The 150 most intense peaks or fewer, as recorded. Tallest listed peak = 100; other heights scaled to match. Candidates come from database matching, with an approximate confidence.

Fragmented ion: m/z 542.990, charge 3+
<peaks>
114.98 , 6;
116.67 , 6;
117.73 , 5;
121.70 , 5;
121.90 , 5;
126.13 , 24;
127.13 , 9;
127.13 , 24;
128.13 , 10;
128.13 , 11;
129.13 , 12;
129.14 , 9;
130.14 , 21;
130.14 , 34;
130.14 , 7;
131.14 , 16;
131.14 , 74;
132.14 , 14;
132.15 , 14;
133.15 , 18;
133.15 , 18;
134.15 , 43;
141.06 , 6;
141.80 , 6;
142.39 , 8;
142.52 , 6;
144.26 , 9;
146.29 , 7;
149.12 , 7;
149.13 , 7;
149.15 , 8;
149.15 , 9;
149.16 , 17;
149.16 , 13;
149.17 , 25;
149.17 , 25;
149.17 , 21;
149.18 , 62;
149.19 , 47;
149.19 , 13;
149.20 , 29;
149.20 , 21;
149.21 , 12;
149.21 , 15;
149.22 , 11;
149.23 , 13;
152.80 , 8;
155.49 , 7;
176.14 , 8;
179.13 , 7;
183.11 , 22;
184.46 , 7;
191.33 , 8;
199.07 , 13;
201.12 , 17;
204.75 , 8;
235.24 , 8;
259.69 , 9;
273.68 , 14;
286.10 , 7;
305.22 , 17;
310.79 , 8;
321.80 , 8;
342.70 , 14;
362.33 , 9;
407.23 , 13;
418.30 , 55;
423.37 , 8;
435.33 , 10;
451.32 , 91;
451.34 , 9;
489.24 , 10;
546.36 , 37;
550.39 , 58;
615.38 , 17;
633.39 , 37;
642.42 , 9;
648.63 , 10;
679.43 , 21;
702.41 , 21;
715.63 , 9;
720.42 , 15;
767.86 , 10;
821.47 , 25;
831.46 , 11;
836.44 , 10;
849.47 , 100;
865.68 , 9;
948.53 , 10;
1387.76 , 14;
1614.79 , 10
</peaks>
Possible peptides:
* [+304.2071]-LQSSEVEVK[+304.2071], 0.99
Chemical formula: C59[13C]14H125N13[15N]4O23; Neutral mass: 1625.948 Da
Ion assignments:
b5 849.47
y1 451.32
reporter ion 131.14
y2 550.39
b1 418.30
reporter ion 134.15
b2 546.36
b3 633.39
reporter ion 130.14
a5 821.47
reporter ion 126.13
reporter ion 127.13
b4-H2O 702.41
y3 679.43
reporter ion 130.14
reporter ion 133.15
reporter ion 133.15
intact tag 305.22
b3-H2O 615.38
reporter ion 131.14
b4 720.42
reporter ion 132.14
reporter ion 132.15
reporter ion 129.13
reporter ion 128.13
b5-H2O 831.46
reporter ion 128.13
b6 948.53
reporter ion 129.14
reporter ion 127.13
reporter ion 130.14

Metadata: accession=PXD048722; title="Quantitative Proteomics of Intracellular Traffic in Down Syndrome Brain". organism=Mus musculus. Sample details: strain: Ts65Dn x B6C3F1 offspring; material: cerebral cortex synaptic fraction; extract: Triton-insoluble synaptic fraction. The digesting enzyme was trypsin. Run on Orbitrap Fusion.